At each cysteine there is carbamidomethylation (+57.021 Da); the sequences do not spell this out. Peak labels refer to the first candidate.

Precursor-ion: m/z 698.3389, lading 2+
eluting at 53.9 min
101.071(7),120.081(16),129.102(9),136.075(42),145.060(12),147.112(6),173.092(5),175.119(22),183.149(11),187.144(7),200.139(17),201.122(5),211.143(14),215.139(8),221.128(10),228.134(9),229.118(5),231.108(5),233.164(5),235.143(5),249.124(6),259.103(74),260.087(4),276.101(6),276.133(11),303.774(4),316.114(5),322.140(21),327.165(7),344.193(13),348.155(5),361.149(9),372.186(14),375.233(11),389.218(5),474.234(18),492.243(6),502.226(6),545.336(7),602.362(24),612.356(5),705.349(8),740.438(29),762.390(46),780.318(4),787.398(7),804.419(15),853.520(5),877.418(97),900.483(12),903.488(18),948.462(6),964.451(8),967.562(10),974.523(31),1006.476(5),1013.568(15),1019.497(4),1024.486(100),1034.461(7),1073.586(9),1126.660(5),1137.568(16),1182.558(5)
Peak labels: 175.119 is y1 +R, 375.233 is y3 +TV, 545.336 is y5 +GL, 602.362 is y6 +G, 762.390 is y7 +C, 877.418 is y8 +D, 1024.486 is y9 +F, 1137.568 is y10 +L, 145.060 is b2 +SG, 259.103 is b3 +N, 372.186 is b4 +L, 1006.476 is y9-H2O, 502.226 is b5-NH3, 231.108 is a3, 344.193 is a4, 187.144 is LT-CO internal, 200.139 is NL-CO internal, 201.122 is TV internal, 215.139 is LT internal, 228.134 is NL internal, 120.081 is imm. F
Peptide candidates:
- SGNLFDCGGLTVR, probability 0.99
Chemical formula: C58H94N18O20S
Theoretical neutral mass: 1394.6612 Da
Explained intensity: 54%
Backbone bonds with an ion: 9 of 12
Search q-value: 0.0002
Source protein: 2-oxoisovalerate dehydrogenase subunit beta, mitochondrial (LOC116290261, A0A6P8HDI8)
Residues: 162-174
Neutral mass: 1394.663 Da
Order not fixed by the main ion series: S1-G2, G9-L10, T11-V12
Probably mixed in: TGYVAVVENLSSR [z=2] - 322.140 is b3, 492.243 is b5, 705.349 is y6, 804.419 is y7, 903.488 is y8, 974.523 is y9, 1073.586 is y10

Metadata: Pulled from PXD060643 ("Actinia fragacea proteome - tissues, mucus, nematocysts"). The biological source of the sample is Actinia fragacea. Sample details: material: nematocysts; extract: SDT buffer protein extract, trypsin digest. Proteolysis was carried out with trypsin. The instrument was Q Exactive HF.